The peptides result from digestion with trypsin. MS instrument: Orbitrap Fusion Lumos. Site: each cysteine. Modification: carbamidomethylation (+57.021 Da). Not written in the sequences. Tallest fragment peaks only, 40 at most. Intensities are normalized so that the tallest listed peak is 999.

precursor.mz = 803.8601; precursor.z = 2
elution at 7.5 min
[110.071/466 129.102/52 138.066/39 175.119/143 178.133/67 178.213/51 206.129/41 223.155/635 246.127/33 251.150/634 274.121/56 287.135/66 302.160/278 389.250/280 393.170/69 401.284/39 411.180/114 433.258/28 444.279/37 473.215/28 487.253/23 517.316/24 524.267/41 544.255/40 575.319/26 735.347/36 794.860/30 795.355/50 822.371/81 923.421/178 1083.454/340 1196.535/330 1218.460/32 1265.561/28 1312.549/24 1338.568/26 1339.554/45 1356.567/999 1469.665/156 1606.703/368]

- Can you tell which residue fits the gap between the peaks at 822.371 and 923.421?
  Measured gap 101.050 versus residue mass 101.048: a match to threonine (T).

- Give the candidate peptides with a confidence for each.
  {"HLCLCTSCADTLR": "firm, 99%"}

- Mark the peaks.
  y11 = 1356.567, a2 = 223.155, b2 = 251.150, imm H = 110.071, parent = 1606.703, y9 = 1083.454, y10 = 1196.535, y3 = 389.250, y8 = 923.421, y12 = 1469.665, y1 = 175.119, b3 = 411.180, y7 = 822.371, b6^2 = 393.170, internal LC = 274.121, parent-NH3^2 = 795.355, y11-NH3 = 1339.554, b4 = 524.267, y6 = 735.347, internal LC-CO = 246.127, b10 = 1218.460, parent-H2O^2 = 794.860, y5 = 575.319, y11-H2O = 1338.568, y4-NH3 = 487.253

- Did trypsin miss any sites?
  Zero.

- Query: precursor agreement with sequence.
  Calculated m/z: 803.8604; error: -0.3 ppm.

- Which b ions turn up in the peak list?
  b2, b3, b4, b6 and b10.

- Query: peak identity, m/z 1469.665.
  The peak at m/z 1469.665 is y12: the last 12 residues (LCLCTSCADTLR), charge 1+.